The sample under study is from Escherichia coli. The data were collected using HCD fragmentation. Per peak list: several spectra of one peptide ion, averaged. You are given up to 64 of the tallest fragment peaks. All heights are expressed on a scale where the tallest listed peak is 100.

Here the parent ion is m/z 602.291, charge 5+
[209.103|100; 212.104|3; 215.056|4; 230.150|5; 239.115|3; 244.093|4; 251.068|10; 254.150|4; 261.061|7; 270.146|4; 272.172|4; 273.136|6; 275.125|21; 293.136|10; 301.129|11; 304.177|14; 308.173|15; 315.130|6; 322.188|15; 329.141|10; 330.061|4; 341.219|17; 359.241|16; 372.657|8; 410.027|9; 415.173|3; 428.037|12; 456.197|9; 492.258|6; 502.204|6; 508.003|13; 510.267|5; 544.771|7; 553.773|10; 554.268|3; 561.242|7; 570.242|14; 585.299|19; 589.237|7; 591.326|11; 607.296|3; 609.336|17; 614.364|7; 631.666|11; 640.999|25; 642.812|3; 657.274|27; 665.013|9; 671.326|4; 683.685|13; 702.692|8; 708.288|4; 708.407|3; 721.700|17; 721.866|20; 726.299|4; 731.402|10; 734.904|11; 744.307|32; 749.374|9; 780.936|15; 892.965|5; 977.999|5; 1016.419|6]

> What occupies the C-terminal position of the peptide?
That is histidine (H).

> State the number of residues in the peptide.
Length: 29 residues.

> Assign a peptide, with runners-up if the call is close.
HAISTVVPSRPVSHHSNNAGGGTSSNYHH
P(correct): 99%

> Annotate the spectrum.
293.14: y2; 456.20: y3; 570.24: y4; 657.27: y5; 329.14: y5^2+; 744.31: y6; 372.66: y6^2+; 1016.42: y10; 209.10: b2; 322.19: b3; 510.27: b5; 609.34: b6; 708.41: b7; 734.90: b14^2+; 641.00: b18^3+; 683.69: b20^3+; 702.69: b21^3+; 721.70: b22^3+; 275.13: y2-H2O; 726.30: y6-H2O; 304.18: b3-H2O; 492.26: b5-H2O; 591.33: b6-H2O; 273.14: internal-YH-CO; 301.13: internal-YH; 415.17: internal-NYH; 502.20: internal-SNYH

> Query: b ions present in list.
b2, b3, b5, b6, b7, b14, b18, b20, b21 and b22.

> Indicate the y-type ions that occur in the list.
y2, y3, y4, y5, y6 and y10.